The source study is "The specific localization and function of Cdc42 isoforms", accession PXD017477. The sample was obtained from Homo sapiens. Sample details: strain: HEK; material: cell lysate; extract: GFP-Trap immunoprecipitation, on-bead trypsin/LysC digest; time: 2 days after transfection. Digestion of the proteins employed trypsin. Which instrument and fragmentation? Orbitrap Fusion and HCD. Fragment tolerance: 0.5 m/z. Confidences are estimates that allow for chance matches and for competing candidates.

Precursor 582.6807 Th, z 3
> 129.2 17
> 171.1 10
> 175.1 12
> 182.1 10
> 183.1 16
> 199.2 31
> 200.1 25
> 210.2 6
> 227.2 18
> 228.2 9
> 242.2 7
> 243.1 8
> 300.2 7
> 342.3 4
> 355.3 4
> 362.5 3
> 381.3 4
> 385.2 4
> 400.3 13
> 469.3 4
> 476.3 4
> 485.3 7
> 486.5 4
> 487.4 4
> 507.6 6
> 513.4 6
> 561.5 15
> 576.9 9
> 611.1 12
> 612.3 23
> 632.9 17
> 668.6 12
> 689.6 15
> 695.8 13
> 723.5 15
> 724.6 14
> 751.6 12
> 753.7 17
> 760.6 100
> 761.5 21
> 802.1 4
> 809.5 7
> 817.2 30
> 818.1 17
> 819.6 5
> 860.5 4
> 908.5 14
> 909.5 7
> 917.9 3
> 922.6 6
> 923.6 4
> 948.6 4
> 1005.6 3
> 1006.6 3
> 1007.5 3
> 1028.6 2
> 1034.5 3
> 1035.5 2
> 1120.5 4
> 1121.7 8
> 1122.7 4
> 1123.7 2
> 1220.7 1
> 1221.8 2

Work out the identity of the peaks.
175.1	y1
199.2	a2
227.2	b2
362.5	y6^2
385.2	a4
400.3	b8^2
513.4	y4
561.5	y10^2
576.9	p-H2O^3
611.1	y11^2
695.8	y13^2
723.5	y6
751.6	y14-H2O^2
760.6	y14^2
817.2	y15^2
860.5	y7
1005.6	b10-H2O
1034.5	y9
1120.5	b11
1121.7	y10
1122.7	y10+i
1220.7	y11

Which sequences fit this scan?
ILEGLVSSSHPLPLKR, probability 0.99